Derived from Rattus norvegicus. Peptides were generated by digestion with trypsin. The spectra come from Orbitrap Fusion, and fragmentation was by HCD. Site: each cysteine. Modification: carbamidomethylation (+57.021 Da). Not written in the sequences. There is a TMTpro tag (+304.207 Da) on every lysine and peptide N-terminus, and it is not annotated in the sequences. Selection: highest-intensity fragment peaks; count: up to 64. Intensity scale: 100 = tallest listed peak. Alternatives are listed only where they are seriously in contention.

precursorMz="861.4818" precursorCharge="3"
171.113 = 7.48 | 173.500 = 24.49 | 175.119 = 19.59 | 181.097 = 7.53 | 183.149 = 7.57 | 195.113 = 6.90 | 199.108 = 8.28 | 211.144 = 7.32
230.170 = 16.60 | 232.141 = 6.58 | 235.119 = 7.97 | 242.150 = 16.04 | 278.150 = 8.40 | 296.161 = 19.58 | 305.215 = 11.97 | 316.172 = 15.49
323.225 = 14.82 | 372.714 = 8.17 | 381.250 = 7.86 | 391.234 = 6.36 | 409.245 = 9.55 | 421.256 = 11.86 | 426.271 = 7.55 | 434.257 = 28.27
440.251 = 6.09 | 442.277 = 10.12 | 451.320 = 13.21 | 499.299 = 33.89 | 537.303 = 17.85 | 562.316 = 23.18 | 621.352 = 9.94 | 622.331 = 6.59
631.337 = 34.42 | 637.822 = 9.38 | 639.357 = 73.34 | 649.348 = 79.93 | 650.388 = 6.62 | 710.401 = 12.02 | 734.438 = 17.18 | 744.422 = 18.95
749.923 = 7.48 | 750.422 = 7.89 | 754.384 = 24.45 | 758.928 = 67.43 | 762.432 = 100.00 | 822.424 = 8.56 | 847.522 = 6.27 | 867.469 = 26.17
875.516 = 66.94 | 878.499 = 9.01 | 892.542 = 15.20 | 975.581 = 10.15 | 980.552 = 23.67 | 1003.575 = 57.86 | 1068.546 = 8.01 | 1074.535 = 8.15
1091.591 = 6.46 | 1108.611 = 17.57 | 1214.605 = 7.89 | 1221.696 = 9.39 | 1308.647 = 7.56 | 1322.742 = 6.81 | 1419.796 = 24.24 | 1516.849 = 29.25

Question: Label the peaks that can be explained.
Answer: 175.119 y1 | 232.141 y2 | 442.277 y4 | 499.299 y5 | 434.257 b1 | 562.316 b2 | 649.348 b3 | 762.432 b4 | 875.516 b5 | 1003.575 b6 | 639.357 y7-CH4SO | 631.337 b3-H2O | 744.422 b4-H2O | 621.352 a3 | 734.438 a4 | 847.522 a5 | 975.581 a6 | 171.113 LG internal | 181.097 PT-H2O internal | 183.149 PL-CO internal | 195.113 PP internal | 199.108 PT internal | 211.144 PL internal | 242.150 LQ internal | 278.150 PPT-H2O internal | 296.161 PPT internal | 409.245 PPTL internal | 440.251 PTLQ internal | 537.303 PPTLQ internal | 650.388 PPTLQL internal | 305.215 whole tag

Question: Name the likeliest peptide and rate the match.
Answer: EQSLLQPPTLQLLNGM[Oxidation]GPLGR - 0.99

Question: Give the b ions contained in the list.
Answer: b1, b2, b3, b4, b5 and b6.

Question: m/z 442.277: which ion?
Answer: That peak, m/z 442.277, is y4: the last 4 residues (PLGR), charge 1+.

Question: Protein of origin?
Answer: Serine/threonine-protein kinase SIK3 (Sik3, M0RD40), residues 528 to 548; the same sequence is also encoded elsewhere (other genes: 1).

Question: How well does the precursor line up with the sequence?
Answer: m/z (calc) = 861.4814; error = +0.5 ppm.